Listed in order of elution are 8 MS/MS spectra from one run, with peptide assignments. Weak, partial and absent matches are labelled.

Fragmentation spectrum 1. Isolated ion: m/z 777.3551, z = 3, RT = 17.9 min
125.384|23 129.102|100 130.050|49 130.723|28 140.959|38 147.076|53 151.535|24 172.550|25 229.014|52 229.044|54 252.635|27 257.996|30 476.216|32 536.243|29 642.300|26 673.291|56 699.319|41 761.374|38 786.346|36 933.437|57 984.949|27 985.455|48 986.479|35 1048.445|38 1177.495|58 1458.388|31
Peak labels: 147.076 is y1+, 761.374 is y7+, 933.437 is y9+, 1048.445 is y10+, 1177.495 is y11+, 673.291 is y13++, 985.455 is b10+, 699.319 is b14++, 130.050 is y1-NH3+
Rank 1: KADAGKEGNNPAEN[Deamidated]GDAKTDQAQ (probable)

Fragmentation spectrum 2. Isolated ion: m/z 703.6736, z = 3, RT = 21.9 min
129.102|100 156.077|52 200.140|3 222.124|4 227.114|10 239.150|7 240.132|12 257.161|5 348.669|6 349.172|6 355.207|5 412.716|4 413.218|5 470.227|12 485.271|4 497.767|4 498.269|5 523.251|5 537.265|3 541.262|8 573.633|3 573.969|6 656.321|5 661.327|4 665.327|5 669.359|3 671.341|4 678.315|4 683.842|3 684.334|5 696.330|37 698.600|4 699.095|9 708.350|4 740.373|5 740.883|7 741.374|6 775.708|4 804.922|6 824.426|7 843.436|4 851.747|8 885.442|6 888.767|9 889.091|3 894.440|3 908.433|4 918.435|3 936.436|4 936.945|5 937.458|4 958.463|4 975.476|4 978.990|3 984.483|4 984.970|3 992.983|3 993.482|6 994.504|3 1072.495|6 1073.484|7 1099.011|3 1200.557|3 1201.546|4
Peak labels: 661.327 is y7+, 918.435 is y9+, 200.140 is b2+, 708.350 is b6+, 958.463 is b9-NH3+
Rank 1: KAQHQDPGLGGTQEGARGEAT picked at isotope +1 (uncertain)

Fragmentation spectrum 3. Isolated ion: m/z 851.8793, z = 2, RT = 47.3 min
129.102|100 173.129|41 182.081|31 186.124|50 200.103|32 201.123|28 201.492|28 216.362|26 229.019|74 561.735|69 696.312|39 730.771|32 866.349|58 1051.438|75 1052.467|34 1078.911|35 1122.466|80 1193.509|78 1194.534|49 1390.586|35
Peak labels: 182.081 is y1+, 866.349 is b8+, 1051.438 is b11+, 1122.466 is b12+, 561.735 is b12++, 1193.509 is b13+, 1390.586 is b15-H2O+, 173.129 is SL-CO internal, 200.103 is AQ internal, 201.123 is SL internal
Rank 1: KYEGSGEDGGAAAQSLY (probable)

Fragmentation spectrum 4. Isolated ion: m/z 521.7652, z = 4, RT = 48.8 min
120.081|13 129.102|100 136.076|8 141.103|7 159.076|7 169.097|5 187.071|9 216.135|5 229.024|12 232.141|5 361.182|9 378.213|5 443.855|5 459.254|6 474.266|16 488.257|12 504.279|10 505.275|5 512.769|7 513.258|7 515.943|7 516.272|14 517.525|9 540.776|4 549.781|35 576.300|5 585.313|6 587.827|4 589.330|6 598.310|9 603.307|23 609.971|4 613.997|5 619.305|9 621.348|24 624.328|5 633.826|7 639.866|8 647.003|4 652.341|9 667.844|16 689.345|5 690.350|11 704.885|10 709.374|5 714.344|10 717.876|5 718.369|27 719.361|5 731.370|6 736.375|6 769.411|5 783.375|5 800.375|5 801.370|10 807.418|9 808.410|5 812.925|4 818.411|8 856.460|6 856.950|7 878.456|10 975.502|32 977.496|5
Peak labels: 232.141 is y2+, 361.182 is y3+, 474.266 is y4+, 603.307 is y5+, 731.370 is y6+, 378.213 is b6++, 549.781 is b9++, 598.310 is b10++, 633.826 is b11++, 714.344 is y6-NH3+, 801.370 is y7-NH3+, 540.776 is b9-H2O++, 136.076 is imm(Y)
Rank 1: KIVYGH[Carbamidomethyl]LDDPASQEIERG (uncertain); [Carbamidomethyl]-KIVYGHLDDPASQEIERG (outside chance)
Positional isomers that this scan does not fully resolve.

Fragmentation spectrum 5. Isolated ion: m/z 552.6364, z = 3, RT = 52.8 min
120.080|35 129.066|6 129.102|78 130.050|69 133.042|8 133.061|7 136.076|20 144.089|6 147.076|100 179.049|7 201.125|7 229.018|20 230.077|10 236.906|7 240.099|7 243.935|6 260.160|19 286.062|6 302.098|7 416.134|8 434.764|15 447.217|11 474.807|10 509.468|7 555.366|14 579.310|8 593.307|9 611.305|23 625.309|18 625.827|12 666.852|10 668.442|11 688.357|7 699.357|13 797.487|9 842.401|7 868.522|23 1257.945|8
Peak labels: 147.076 is y1+, 260.160 is y2+, 555.366 is b5+, 668.442 is b6+, 797.487 is b7+, 868.522 is b8+, 434.764 is b8++, 129.066 is y1-H2O+, 130.050 is y1-NH3+, 230.077 is ND internal, 302.098 is DGE internal
Rank 1: KK[Carbamidomethyl]VAAIEALNDGELQ (outside chance)

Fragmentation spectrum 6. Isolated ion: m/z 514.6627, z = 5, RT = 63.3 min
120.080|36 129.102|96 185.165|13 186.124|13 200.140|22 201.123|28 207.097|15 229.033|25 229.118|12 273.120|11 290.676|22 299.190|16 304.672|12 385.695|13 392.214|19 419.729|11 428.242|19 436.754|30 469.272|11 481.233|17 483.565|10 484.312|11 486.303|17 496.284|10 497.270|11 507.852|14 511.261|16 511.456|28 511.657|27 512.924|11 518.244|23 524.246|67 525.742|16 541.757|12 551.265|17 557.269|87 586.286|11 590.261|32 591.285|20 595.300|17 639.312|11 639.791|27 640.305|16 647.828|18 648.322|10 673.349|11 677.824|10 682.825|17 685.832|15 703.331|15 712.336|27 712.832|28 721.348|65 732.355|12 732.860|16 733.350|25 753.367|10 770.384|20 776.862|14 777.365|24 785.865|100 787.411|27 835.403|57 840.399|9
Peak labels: 207.097 is y2+, 392.214 is y4+, 685.832 is y12++, 721.348 is y13++, 481.233 is y13+++, 785.865 is y14++, 524.246 is y14+++, 835.403 is y15++, 557.269 is y15+++, 787.411 is b7+, 732.355 is y7-H2O+, 733.350 is y7-NH3+, 712.336 is y13-H2O++, 712.832 is y13-NH3++, 776.862 is y14-H2O++, 770.384 is b7-NH3+, 385.695 is b7-NH3++, 511.261 is precursor-NH3^5, 186.124 is GK internal, 201.123 is VE-CO internal, 229.118 is VE internal, 120.080 is imm(F), 777.365 is y14-H2O++ iso1
Rank 1: KVKEGMNIVEAMERFGSRN[Deamidated]GKTS (probable)

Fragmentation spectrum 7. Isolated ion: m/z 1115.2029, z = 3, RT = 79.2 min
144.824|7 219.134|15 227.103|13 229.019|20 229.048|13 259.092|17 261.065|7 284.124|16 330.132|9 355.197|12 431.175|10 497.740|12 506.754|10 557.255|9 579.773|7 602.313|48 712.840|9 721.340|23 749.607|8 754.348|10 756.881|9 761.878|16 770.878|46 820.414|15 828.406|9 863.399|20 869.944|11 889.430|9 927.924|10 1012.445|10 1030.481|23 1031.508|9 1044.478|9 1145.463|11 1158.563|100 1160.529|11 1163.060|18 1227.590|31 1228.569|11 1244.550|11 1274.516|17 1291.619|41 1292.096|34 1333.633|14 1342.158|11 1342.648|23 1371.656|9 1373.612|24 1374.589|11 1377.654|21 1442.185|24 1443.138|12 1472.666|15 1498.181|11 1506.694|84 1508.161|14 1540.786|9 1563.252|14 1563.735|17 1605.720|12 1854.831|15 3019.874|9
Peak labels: 219.134 is y2+, 1605.720 is y14+, 1371.656 is y25++, 602.313 is b6+, 828.406 is b8+, 1158.563 is b11+, 721.340 is b14++, 770.878 is b15++, 820.414 is b16++, 869.944 is b17++, 1163.060 is b22++, 1227.590 is b23++, 1291.619 is b24++, 1342.158 is b25++, 1377.654 is b26++, 1442.185 is b27++, 1506.694 is b28++, 1563.252 is b29++, 1472.666 is y13-H2O+, 1563.735 is y29-H2O++, 355.197 is b4-NH3+, 506.754 is b10-H2O++, 712.840 is b14-NH3++, 761.878 is b15-H2O++, 1333.633 is b25-NH3++, 1498.181 is b28-NH3++, 227.103 is EP internal, 259.092 is EE internal, 284.124 is PEG internal, 330.132 is AEE internal, 431.175 is TAEE internal, 557.255 is PETTQ internal
Rank 1: KAATTEPETTQPEGVVVN[Deamidated]GREEEQTAEEILS (probable)

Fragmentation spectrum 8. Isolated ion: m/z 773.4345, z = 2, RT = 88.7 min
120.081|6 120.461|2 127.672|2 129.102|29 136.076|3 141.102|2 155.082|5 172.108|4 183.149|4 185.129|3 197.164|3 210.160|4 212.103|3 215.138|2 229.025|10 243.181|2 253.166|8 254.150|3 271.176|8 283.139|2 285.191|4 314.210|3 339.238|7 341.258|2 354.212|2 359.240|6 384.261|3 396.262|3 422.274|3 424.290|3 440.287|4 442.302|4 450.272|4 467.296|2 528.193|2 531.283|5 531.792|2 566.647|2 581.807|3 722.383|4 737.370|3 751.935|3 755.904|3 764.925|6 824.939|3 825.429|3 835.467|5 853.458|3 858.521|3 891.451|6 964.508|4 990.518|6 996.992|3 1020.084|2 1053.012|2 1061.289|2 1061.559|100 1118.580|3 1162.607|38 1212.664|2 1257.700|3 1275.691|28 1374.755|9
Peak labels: 359.240 is y3+, 722.383 is y6+, 835.467 is y7+, 964.508 is y8+, 1061.559 is y9+, 531.283 is y9++, 1162.607 is y10+, 581.807 is y10++, 1275.691 is y11+, 1374.755 is y12+, 172.108 is b1+, 271.176 is b2+, 384.261 is b3+, 253.166 is b2-H2O+, 254.150 is b2-NH3+, 467.296 is b4-H2O+, 243.181 is a2+, 764.925 is precursor-NH3++, 215.138 is LT internal, 136.076 is imm(Y)
Rank 1: [Carbamyl]-KVLTPELYAELRA (probable)

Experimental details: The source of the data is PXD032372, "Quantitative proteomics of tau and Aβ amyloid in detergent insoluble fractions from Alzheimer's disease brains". Species: Homo sapiens. Protease used: Lys-N. Spectra from Orbitrap Eclipse, fragmentation method HCD.